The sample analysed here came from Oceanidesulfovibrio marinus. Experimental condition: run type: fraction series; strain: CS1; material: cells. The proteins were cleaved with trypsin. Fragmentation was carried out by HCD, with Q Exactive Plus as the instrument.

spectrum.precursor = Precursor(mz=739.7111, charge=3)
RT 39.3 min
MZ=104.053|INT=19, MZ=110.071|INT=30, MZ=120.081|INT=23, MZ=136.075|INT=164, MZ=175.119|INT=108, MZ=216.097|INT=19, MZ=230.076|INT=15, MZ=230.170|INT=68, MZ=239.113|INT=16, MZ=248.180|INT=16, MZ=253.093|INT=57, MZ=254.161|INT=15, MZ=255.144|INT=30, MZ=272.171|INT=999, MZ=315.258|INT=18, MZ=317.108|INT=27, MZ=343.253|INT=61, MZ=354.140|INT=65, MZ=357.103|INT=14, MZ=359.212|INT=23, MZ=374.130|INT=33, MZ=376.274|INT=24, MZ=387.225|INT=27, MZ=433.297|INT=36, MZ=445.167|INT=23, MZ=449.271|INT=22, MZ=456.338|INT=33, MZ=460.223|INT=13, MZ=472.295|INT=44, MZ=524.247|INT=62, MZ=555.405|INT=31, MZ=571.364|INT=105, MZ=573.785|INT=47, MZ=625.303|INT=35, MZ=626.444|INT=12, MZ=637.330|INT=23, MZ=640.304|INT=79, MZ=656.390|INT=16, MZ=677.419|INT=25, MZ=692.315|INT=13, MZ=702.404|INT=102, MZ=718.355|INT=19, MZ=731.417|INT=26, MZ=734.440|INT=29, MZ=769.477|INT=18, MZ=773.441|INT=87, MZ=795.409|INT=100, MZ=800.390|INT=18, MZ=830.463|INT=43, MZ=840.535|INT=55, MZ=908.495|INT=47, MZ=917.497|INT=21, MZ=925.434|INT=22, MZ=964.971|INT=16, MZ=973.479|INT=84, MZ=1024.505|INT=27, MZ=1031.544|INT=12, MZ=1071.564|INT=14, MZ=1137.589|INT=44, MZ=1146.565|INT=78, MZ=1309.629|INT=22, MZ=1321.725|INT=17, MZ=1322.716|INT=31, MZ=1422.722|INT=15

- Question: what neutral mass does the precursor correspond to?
  Subtract 1.00728 from the m/z and multiply the result by 3: 2216.111 Da.

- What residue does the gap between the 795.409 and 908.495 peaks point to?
  The gap equals 113.086 and corresponds to leucine or isoleucine (L/I), which has a residue mass of 113.084.

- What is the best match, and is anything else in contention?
    [TMT6plex]-ELVMAGSNDYLGLTHDPR [very strong, 99%]

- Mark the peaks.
  y1 = 175.119, y2 = 272.171, y5 = 625.303, y7 = 795.409, y8 = 908.495, y9 = 1071.564, b1 = 359.212, b2 = 472.295, b3 = 571.364, b4 = 702.404, b5 = 773.441, b6 = 830.463, b7 = 917.497, b8 = 1031.544, b9 = 1146.565, b10 = 1309.629, b11 = 1422.722, b16^2+ = 973.479, y2-18 = 254.161, y2-17 = 255.144, b16-17^2+ = 964.971, int. AGS = 216.097, int. ND = 230.076, int. TH = 239.113, int. HD = 253.093, int. SND = 317.108, int. THD = 354.140, int. GSND = 374.130, immonium M = 104.053, immonium H = 110.071, immonium Y = 136.075, cleaved tag = 230.170
Likely also present: [TMT6plex]-ILVAVDGSAYSR (2+), giving b2 = 456.338, b3 = 555.405, b4 = 626.444, y6 = 640.304, b6 = 840.535, y9 = 925.434, y10 = 1024.505, y11 = 1137.589